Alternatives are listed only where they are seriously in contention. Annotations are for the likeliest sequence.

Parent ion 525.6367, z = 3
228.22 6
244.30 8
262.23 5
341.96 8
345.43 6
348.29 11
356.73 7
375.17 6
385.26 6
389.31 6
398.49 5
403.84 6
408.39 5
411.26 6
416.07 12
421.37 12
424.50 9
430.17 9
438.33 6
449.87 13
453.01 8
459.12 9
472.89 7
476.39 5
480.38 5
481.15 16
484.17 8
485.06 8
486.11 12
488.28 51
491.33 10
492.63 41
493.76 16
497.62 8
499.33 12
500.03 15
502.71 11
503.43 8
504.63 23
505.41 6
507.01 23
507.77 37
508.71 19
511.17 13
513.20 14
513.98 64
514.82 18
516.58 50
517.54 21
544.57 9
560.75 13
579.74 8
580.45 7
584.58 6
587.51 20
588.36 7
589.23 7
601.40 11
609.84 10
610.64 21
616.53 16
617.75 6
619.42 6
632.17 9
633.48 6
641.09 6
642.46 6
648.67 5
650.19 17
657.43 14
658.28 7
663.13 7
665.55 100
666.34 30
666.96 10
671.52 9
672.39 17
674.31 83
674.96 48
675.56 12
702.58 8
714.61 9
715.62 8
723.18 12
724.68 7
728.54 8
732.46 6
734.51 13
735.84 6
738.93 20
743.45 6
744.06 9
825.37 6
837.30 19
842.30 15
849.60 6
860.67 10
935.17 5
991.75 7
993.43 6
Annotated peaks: y3 (389.31), y4 (488.28), y5 (587.51), y6 (734.51), y10²⁺ (609.84), y11²⁺ (674.31), y12³⁺ (492.63), b2 (228.22), b6²⁺ (356.73), b7²⁺ (421.37), b9²⁺ (544.57), y11-H2O²⁺ (665.55), b4-H2O (438.33), y5 13C (588.36)
Likeliest peptide: VKEVKQEFVVQNK (secure, 99%)
Chemical formula: C71H119N19O21 | Bonds covered: 8 of 12 | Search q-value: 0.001 | Taxon: Trypanosoma brucei | Measured neutral mass: 1573.888 Da

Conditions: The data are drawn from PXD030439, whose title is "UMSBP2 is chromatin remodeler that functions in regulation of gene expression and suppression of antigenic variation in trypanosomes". The sample was taken from Trypanosoma brucei. Conditions of this sample: material: cell lysate; treatment: affinity pull-down with TbUMSBP2 bait; extract: high-salt eluate, SDS-PAGE gel band, tryptic digest. Cleaved with trypsin. For these measurements the instrument was LTQ Orbitrap and fragmentation was done by CID. Fragment tolerance: 0.5 m/z.